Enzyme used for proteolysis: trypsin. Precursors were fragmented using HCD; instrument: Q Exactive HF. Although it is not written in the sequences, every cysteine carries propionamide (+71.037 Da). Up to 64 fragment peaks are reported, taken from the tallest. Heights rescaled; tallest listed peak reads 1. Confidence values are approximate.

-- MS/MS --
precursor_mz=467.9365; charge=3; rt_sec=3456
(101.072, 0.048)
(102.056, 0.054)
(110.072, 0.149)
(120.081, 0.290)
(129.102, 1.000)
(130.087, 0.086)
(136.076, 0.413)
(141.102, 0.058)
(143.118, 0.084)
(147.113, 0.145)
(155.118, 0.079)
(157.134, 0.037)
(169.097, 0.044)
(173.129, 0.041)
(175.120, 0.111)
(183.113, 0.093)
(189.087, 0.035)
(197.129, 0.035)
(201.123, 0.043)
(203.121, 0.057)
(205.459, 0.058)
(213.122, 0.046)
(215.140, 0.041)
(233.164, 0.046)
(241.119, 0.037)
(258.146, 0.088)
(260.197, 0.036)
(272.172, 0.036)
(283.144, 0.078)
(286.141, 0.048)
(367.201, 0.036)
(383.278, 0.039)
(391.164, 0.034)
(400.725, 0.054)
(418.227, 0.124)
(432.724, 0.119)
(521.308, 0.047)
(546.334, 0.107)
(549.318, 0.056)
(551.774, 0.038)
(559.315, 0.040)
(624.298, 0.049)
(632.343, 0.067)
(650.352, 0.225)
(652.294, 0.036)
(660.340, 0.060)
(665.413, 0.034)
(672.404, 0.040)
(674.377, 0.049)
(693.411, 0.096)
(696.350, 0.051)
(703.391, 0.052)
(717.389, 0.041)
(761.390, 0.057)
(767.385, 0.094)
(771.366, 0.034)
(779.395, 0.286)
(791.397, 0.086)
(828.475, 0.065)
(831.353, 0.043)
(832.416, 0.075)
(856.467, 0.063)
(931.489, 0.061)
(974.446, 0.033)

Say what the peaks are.
y1 +K 147.113; y4 +PSS 418.227; b3 +RLL 383.278; b4 +Y 546.334; b5 +F 693.411; b6 +Y 856.467; y1-18 129.102; y1-17 130.087; a5 665.413; a6 828.475; imm. F 120.081; imm. Y 136.076

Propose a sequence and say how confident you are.
RLLYFYKPSSK
Assignment confidence: high